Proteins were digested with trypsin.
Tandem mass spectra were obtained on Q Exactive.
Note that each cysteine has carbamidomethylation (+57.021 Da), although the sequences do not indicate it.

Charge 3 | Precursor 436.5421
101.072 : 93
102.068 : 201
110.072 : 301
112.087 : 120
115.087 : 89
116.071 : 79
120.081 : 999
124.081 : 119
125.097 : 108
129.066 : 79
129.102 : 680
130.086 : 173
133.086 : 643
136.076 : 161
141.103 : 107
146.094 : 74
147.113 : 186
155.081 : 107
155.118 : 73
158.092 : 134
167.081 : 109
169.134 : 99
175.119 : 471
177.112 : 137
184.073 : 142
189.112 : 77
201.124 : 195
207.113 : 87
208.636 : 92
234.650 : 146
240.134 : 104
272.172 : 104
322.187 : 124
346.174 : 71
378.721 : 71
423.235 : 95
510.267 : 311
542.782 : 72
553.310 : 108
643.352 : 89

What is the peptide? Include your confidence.
KQGT[Phospho]VGFSTFR
Conf.: 0.98

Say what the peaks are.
{"120.081": "b2-H2O^2", "175.119": "y1", "510.267": "y4", "158.092": "y1-NH3", "322.187": "y2", "112.087": "immonium R-NH3", "553.310": "b6-H3PO4", "240.134": "b2-NH3", "423.235": "y3", "101.072": "immonium Q"}

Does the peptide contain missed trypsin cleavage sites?
Yes, 1; the enzyme did not cut after K1.

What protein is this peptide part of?
DUF7918 domain-containing protein (NCU04761, Q7S692), residues 379 to 389.